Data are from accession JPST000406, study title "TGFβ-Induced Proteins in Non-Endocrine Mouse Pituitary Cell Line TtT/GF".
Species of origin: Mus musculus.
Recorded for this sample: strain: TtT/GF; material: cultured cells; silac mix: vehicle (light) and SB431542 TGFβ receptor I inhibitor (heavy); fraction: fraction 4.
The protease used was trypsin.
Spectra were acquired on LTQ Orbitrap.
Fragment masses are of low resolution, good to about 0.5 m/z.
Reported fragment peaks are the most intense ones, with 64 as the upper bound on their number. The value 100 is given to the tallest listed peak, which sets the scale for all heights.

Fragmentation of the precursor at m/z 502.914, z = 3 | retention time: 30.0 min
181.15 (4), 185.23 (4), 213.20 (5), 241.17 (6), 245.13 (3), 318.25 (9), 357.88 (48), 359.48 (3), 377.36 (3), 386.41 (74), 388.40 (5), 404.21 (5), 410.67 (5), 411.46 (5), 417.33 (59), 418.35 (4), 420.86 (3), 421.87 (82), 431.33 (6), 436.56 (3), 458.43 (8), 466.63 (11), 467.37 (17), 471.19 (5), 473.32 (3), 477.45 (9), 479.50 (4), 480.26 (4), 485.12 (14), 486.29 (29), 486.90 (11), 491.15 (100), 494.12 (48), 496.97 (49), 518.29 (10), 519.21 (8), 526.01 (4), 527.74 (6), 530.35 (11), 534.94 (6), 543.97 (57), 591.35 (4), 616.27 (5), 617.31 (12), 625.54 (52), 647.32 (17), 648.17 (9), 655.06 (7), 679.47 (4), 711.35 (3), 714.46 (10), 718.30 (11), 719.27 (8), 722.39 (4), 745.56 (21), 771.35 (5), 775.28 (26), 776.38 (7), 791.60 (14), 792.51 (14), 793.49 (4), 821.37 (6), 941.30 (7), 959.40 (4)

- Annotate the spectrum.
  181.15: y1 +R(+6)
318.25: y2 +H
417.33: y3 +V
530.35: y4 +I
617.31: y5 +S
714.46: y6 +P
357.88: y6 2+
771.35: y7 +G
386.41: y7 2+
421.87: y8 2+ +A
486.29: y9 2+ +E
543.97: y10 2+ +D
625.54: y11 2+ +Y
477.45: y9-H2O 2+
241.17: b2-NH3
404.21: b3-NH3
518.29: b4-H2O
647.32: b5-H2O
718.30: b6-H2O
775.28: b7-H2O
959.40: b9-H2O
496.97: p-H2O 3+
418.35: y3 iso1
648.17: b5-H2O iso1
776.38: b7-H2O iso1

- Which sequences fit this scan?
  QEYDEAGPSIVHR(+6), very high

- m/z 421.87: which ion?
  m/z 421.87 represents y8 2+, namely the last 8 residues (AGPSIVHR), charge 2+.

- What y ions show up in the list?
  y1, y2, y3, y4, y5, y6, y7, y8, y9, y10 and y11.

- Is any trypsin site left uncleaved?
  There are none.